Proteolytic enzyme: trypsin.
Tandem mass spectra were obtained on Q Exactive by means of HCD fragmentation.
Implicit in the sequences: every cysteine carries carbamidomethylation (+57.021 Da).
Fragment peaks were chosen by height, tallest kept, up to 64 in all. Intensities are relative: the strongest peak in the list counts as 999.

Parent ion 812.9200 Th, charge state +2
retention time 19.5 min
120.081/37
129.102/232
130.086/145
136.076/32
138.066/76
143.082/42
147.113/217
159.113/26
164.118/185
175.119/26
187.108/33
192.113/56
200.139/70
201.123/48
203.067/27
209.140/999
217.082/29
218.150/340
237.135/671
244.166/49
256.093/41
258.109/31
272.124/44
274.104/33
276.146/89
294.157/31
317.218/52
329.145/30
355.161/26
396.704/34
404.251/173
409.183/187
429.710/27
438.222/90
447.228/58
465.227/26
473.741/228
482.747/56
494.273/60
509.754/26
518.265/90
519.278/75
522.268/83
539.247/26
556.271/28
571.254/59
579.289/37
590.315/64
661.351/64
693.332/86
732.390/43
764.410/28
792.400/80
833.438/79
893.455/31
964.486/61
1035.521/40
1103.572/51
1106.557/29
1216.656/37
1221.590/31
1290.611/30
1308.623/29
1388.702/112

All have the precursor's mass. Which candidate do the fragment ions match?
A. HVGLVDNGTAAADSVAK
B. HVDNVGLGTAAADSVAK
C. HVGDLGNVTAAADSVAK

C
Compare the matched b and y ions: 23 for A, 22 for B and 29 for C.

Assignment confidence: 99%
Peak assignments:
ion	m/z
y1+	147.113
y2+	218.150
y3+	317.218
y4+	404.251
y5+	519.278
y6+	590.315
y7+	661.351
y8+	732.390
y9+	833.438
y12+	1103.572
y13+	1216.656
y15+	1388.702
b2+	237.135
b3+	294.157
b4+	409.183
b5+	522.268
b6+	579.289
b7+	693.332
b8+	792.400
b8++	396.704
b9+	893.455
b9++	447.228
b10+	964.486
b10++	482.747
b11+	1035.521
b11++	518.265
b12+	1106.557
b13+	1221.590
b14+	1308.623
y1-H2O+	129.102
y1-NH3+	130.086
y2-H2O+	200.139
y2-NH3+	201.123
b3-H2O+	276.146
b9-H2O++	438.222
b10-H2O++	473.741
b11-NH3++	509.754
b14-H2O+	1290.611
a2+	209.140
a5+	494.273
a8+	764.410
internal AA	143.082
internal SV-CO	159.113
internal SV	187.108
internal DS	203.067
internal ADS-H2O	256.093
internal AAD	258.109
internal VGD	272.124
internal ADS	274.104
internal AAAD	329.145